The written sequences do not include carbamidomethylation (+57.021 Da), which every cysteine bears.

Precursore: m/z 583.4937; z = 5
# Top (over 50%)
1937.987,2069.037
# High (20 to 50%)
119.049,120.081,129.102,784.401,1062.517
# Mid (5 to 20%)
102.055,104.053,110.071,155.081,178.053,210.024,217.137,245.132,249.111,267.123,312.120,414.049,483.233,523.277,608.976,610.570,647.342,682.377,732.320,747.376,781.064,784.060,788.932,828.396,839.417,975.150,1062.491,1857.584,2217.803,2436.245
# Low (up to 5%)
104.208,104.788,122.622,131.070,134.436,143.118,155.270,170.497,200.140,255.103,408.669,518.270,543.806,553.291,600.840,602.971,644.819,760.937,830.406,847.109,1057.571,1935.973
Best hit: EAEFPTGIMLEQHAIAIPHCEAIHAK (fairly high, 90%)
Calculated monoisotopic mass: 2912.4313 Da | Error: +0.3 ppm | Explained intensity: 57% | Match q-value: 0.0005 | Organism: Escherichia coli | Precursor neutral mass: 2912.432 Da | Residues the ladder does not order: E1-G7, E11-Q12, H13-I17, C20-K26
Annotation: y7 = 828.396; y8^2+ = 483.233; y9 = 1062.517; y14^2+ = 784.401; y14^3+ = 523.277; y16^3+ = 608.976; y17 = 1937.987; y18 = 2069.037; b7 = 732.320; y1-18 = 129.102; y2-18 = 200.140; b3-18 = 312.120; a1 = 102.055; int(IM-28) = 217.137; int(IM) = 245.132; imm. M = 104.053; imm. H = 110.071; imm. F = 120.081

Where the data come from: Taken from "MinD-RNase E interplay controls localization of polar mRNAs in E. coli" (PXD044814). Source organism: Escherichia coli. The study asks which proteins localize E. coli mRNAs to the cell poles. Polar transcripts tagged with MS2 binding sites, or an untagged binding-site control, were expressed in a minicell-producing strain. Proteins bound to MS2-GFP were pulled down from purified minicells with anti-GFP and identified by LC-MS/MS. Sample conditions: strain: chi1488 (minicell-producing); material: minicells (cell poles); extract: anti-GFP pull-down of MS2-GFP-bound RNA, on-bead tryptic digest. The protein sample was treated with trypsin for digestion. The experiment used Q Exactive Plus as its mass spectrometer. Multiply charged fragments may be listed at their singly charged m/z, since the data were charge-deconvoluted.